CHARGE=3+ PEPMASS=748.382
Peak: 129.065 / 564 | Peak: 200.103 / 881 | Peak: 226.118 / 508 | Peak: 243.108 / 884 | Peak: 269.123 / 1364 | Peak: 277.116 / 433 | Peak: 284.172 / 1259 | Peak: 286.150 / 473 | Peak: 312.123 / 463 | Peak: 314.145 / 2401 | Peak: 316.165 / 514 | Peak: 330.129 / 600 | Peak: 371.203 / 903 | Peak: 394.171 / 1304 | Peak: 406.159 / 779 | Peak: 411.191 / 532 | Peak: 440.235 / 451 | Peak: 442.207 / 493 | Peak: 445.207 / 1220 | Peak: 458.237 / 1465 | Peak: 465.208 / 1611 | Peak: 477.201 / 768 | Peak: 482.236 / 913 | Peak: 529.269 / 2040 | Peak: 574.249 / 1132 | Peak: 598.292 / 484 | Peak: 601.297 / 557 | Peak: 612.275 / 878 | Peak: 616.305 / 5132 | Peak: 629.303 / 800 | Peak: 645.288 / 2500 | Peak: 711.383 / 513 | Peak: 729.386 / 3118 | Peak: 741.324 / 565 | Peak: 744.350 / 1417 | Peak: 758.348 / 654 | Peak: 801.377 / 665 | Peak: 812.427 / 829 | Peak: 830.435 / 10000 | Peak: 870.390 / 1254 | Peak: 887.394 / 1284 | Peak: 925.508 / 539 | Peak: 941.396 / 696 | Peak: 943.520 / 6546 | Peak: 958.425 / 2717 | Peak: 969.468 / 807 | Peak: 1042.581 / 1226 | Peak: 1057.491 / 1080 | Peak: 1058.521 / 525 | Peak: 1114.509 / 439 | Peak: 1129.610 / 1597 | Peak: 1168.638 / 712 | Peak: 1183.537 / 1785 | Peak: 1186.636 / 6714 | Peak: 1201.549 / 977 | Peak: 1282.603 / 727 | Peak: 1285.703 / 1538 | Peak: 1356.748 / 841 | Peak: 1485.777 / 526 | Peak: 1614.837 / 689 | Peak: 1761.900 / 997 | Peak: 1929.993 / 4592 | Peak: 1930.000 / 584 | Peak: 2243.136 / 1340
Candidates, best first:
* AGANPAFEEAVGSVITLSASSHK	99%
Chemical formula: C97H155N27O34; Monoisotopic mass: 2242.1230 Da; Intensity explained: 90%; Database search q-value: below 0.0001; Measured neutral mass: 2242.124 Da; Order not shown by the fragments: A1-G2, P5-A6, H22-K23
Peak annotations: 284.172 = y2, 371.203 = y3, 458.237 = y4, 529.269 = y5, 616.305 = y6, 729.386 = y7, 830.435 = y8, 943.520 = y9, 1042.581 = y10, 1129.610 = y11, 1186.636 = y12, 1285.703 = y13, 1356.748 = y14, 1485.777 = y15, 1614.837 = y16, 1761.900 = y17, 1929.993 = y19, 129.065 = b2, 200.103 = b3, 314.145 = b4, 482.236 = b6, 629.303 = b7, 758.348 = b8, 887.394 = b9, 958.425 = b10, 1057.491 = b11, 1114.509 = b12, 1201.549 = b13, 598.292 = y6-18, 711.383 = y7-18, 812.427 = y8-18, 925.508 = y9-18, 1168.638 = y12-18, 394.171 = b5-17, 465.208 = b6-17, 612.275 = b7-17, 741.324 = b8-17, 941.396 = b10-17, 1183.537 = b13-18, 1282.603 = b14-18, 286.150 = a4, 2243.136 = parent, 243.108 = internal-GAN, 277.116 = internal-FE, 316.165 = internal-PAF, 330.129 = internal-EEA, 406.159 = internal-FEE, 445.207 = internal-PAFE, 477.201 = internal-AFEE, 574.249 = internal-PAFEE, 645.288 = internal-PAFEEA

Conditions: The sample derives from Sus scrofa domesticus. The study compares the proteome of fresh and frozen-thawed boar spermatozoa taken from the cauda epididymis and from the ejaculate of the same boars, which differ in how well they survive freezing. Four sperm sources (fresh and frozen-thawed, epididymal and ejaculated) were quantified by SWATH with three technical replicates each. The sample: material: spermatozoa. The peptides come from proteins digested with trypsin. Acquisition was done on TripleTOF 5600.